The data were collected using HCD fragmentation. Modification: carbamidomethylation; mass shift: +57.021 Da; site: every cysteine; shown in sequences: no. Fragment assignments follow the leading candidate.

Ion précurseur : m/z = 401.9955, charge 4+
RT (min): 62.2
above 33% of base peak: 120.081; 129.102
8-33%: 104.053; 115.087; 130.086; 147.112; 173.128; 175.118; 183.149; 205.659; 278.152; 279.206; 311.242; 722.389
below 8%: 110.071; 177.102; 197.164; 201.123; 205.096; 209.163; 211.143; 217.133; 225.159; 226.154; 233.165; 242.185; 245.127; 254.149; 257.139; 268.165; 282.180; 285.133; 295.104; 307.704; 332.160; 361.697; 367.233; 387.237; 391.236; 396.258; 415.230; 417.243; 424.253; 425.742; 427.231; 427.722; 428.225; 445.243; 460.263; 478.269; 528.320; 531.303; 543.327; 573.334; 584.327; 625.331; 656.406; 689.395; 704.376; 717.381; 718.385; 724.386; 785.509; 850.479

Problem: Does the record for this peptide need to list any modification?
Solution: No reportable modification.

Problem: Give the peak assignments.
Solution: 147.112 (y(1)), 278.152 (y(2)), 391.236 (y(3)), 478.269 (y(4)), 625.331 (y(5)), 722.389 (y(6)), 361.697 (y(6)^2+), 850.479 (y(7)), 425.742 (y(7)^2+), 584.327 (y(10)^2+), 689.395 (y(12)^2+), 129.102 (y(1)-H2O), 130.086 (y(1)-NH3), 460.263 (y(4)-H2O), 704.376 (y(6)-H2O), 211.143 (b(2)-NH3), 268.165 (int(PLG)), 332.160 (int(PFS)), 396.258 (int(KPLG)), 415.230 (int(PLGF)), 445.243 (int(PFSL)), 528.320 (int(PLGFL)), 656.406 (int(PLGFLK)), 104.053 (imm(M)), 120.081 (imm(F))

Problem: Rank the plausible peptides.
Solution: VKPLGFLKPFSLMK (almost certain, 99%)

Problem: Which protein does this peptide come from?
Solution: Carnitine O-acetyltransferase (CRAT, P43155), residues 10 to 23.